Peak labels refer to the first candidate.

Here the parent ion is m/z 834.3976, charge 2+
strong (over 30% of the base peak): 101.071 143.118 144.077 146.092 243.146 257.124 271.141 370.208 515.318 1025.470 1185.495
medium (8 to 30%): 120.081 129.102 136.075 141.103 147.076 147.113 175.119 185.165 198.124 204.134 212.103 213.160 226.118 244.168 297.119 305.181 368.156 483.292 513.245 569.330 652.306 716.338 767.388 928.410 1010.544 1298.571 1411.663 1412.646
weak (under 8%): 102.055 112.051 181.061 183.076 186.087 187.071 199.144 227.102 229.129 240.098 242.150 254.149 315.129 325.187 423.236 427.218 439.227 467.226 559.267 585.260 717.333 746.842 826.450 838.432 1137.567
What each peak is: 101.071 (a1), 136.075 (immonium Y), 175.119 (y1), 229.129 (a2), 240.098 (b2-NH3), 257.124 (b2), 370.208 (b3), 483.292 (b4), 513.245 (y9++), 716.338 (y6), 928.410 (y8), 1025.470 (y9), 1185.495 (y10), 1298.571 (y11), 1411.663 (y12)
Rank 1: (cam)-AQLIC(cam)PPDYAYGSR [65%]
Neutral mass: 1666.781 Da

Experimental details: Sample source (organism): Chlorella vulgaris. For digestion, trypsin was used. Instrument: Q Exactive; fragmentation: HCD.